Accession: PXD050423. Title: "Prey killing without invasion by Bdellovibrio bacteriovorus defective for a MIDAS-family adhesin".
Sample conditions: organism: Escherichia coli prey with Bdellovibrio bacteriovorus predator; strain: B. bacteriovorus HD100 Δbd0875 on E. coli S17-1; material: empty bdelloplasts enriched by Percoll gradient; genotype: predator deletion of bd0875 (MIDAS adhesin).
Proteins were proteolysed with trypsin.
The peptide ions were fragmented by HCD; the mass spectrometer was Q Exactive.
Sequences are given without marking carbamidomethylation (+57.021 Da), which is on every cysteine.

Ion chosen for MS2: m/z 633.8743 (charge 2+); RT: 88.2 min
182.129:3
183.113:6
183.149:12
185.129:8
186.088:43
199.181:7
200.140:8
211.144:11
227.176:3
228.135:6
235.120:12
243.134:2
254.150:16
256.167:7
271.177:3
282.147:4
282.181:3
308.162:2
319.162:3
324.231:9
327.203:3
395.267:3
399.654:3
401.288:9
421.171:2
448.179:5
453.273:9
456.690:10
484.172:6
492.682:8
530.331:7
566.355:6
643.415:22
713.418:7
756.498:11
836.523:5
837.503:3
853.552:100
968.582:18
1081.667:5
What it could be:
- ANIDPIIELIR (prob. 99%)
PTMs: none
Chemical formula: C57H99N15O17
Precursor mass error: -0.2 ppm
Bonds covered: 7 of 10
Precursor neutral mass: 1265.734 Da
Cleavage: one end was not made by the enzyme
Fragment ions: y7 at 853.552, b2 at 186.088, y5 at 643.415, y8 at 968.582, internal PI-CO at 183.149, y6 at 756.498, internal PI at 211.144, internal PII at 324.231, y3 at 401.288, internal PIIE at 453.273, internal NI-CO at 200.140, y4 at 530.331, internal II-CO at 199.181, internal NI at 228.135, internal PIIEL at 566.355, y7-NH3 at 836.523, y9 at 1081.667, b3-NH3 at 282.147, internal II at 227.176, a3 at 271.177, internal IE at 243.134